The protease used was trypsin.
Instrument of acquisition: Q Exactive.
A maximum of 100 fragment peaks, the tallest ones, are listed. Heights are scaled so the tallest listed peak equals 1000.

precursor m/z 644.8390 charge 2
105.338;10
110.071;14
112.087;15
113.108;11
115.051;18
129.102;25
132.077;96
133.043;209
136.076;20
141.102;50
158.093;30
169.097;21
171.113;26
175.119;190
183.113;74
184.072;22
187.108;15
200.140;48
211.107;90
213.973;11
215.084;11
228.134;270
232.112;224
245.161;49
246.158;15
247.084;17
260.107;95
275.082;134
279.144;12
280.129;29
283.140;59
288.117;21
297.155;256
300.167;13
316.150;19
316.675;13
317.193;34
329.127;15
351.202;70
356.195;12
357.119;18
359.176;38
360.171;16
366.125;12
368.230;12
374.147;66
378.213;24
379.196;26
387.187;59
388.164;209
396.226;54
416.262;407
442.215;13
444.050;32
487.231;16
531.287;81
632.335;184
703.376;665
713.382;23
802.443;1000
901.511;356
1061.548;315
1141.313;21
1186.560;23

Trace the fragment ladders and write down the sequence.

The precursor, m/z 644.8390 with charge state 2+, has neutral mass 1287.663 Da.

y series, read from the C-terminus, starting from water plus a proton (19.018):
y1 175.119: +156.101 = R
y2 246.158: +71.039 = A
y3 317.193: +71.035 = A
y4 416.262: +99.069 = V
y5 531.287: +115.025 = D
y6 632.335: +101.048 = T
y7 703.376: +71.041 = A
y8 802.443: +99.067 = V
y9 901.511: +99.068 = V
y10 1061.548: +160.037 = C(+57.02)
Spacing between the final y ion and MH+: 227.12 = a mass that would fit A + R, or L/I + N, or Q + V

Here is the b series, read from the N-terminus and starting from a proton (1.007):
b2 228.134: +227.127 = a mass that would fit A + R, or L/I + N, or Q + V
b3 388.164: +160.030 = C(+57.02)
b4 487.231: +99.067 = V

Combined: <gap 227.127>C[Carbamidomethyl]VVATDVAAR. These steps give only the mass of each gap.

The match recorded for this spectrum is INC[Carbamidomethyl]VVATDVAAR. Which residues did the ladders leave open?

The gap of 227.127 is IN, calculated 227.127.
Peptide mass: 1287.661 Da (calculated).

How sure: confident
Assignments:
112.09: imm. R-NH3
133.04: imm. C(cam)
158.09: y(1)-NH3
171.11: int(VA)
175.12: y(1)
200.14: a(2)
211.11: b(2)-NH3
228.13: b(2)
232.11: int(C[Carbamidomethyl]V-CO)
246.16: y(2)
247.08: int(NC[Carbamidomethyl]-CO)
260.11: int(C[Carbamidomethyl]V)
275.08: int(NC[Carbamidomethyl])
288.12: int(ATD)
300.17: y(3)-NH3
316.15: int(TDV)
316.68: y(6)²⁺
317.19: y(3)
359.18: int(C[Carbamidomethyl]VV)
360.17: a(3)
374.15: int(NC[Carbamidomethyl]V)
387.19: int(VATD)
388.16: b(3)
416.26: y(4)
487.23: b(4)
531.29: y(5)
632.34: y(6)
703.38: y(7)
802.44: y(8)
901.51: y(9)
1061.55: y(10)